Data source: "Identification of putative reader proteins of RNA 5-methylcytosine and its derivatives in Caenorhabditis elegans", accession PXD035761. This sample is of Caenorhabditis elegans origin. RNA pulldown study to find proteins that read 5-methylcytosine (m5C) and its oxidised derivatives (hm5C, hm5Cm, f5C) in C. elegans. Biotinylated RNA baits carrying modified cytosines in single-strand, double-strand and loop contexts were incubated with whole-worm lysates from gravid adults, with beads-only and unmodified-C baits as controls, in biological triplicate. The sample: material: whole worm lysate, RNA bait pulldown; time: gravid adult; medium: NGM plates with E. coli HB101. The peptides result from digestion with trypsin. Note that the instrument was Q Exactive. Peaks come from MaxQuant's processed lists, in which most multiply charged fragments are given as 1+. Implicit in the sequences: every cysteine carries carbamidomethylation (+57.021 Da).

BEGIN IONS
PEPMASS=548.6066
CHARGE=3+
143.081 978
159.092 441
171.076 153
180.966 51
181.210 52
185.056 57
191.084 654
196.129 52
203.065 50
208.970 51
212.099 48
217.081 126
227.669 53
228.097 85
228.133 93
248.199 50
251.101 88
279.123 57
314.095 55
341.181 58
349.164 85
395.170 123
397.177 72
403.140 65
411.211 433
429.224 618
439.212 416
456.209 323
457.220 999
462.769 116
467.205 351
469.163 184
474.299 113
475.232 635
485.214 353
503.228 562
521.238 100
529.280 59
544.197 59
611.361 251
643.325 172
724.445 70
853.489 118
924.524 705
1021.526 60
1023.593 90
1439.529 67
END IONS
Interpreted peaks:
y4: 474.299
y5: 611.361
y6: 724.445
y7: 853.489
y8: 924.524
y8^2+: 462.769
y9: 1023.593
a2: 191.084
Ranked matches:
1. SMDSEAVAELHSVLR (prob. 90%)
PTMs: none
Precursor mass error: -0.3 ppm
Backbone bonds with an ion: 6 of 14
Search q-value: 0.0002
Protein match: 1-phosphatidylinositol-5-phosphate 4-kinase (ppk-2, Q9BL73)
Neutral mass: 1642.798 Da
Order taken from the database: S1-A6, S12-R15